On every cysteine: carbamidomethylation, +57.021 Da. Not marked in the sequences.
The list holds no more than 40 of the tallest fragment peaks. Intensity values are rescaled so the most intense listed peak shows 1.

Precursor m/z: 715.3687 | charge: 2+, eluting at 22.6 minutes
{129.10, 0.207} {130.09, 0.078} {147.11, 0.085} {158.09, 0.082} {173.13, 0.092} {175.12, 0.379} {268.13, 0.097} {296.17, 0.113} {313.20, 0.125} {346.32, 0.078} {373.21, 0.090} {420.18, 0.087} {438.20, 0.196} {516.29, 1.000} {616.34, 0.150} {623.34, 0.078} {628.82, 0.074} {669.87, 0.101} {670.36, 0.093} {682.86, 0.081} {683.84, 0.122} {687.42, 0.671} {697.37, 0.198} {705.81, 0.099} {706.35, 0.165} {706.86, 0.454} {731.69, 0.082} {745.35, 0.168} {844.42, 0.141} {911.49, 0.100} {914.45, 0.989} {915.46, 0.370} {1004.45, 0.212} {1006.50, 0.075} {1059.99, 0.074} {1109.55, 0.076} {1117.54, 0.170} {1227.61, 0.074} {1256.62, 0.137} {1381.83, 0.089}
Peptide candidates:
  VGRLCVNDVGGQR [0.99]
Elemental formula: C57H100N22O19S | Explained intensity: 49% | Cleavages seen: 6 of 12 | Observed mass: 1428.723 Da
Marked peaks: 175.12: y1; 516.29: y5; 745.35: y7; 844.42: y8; 1004.45: y9; 1117.54: y10; 313.20: b3; 914.45: b8; 158.09: y1-NH3; 1256.62: y11-NH3; 296.17: b3-NH3; 1109.55: b11-H2O; 129.10: a2

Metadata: Conditions of this sample: run type: standard. The technique used to fragment the peptides was HCD. Material: synthetic peptides.